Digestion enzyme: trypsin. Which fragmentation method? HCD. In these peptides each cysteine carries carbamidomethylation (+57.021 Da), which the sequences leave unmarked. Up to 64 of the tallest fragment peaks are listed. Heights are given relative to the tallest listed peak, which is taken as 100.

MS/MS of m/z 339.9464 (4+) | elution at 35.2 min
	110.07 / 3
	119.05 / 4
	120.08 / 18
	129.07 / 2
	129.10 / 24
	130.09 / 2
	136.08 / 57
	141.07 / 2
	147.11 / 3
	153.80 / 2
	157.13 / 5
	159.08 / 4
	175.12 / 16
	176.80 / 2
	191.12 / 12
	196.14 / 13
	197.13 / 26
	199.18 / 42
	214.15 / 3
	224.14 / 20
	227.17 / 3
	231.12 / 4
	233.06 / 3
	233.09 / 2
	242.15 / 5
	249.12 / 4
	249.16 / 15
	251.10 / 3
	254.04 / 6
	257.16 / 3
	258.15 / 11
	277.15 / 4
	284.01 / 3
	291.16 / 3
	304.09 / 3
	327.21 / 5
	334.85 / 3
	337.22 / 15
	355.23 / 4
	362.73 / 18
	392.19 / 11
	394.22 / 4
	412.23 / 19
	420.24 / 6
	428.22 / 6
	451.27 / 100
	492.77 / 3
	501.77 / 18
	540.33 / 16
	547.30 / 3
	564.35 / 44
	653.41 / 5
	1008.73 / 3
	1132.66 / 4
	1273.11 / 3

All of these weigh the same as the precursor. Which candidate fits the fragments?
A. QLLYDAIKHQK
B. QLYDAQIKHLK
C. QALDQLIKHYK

Answer: A (QLLYDAIKHQK). Ion types: b and y; matched: 11 for A, 2 for B and 1 for C.

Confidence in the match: 0.99
Fragment matches: 147.11 -> y1 | 412.23 -> y3 | 540.33 -> y4 | 653.41 -> y5 | 327.21 -> y5++ | 362.73 -> y6++ | 420.24 -> y7++ | 501.77 -> y8++ | 334.85 -> y8+++ | 242.15 -> b2 | 355.23 -> b3 | 129.10 -> y1-H2O | 130.09 -> y1-NH3 | 257.16 -> y2-H2O | 258.15 -> y2-NH3 | 394.22 -> y3-H2O | 492.77 -> y8-H2O++ | 224.14 -> b2-H2O | 337.22 -> b3-H2O | 214.15 -> a2 | 110.07 -> immonium H | 136.08 -> immonium Y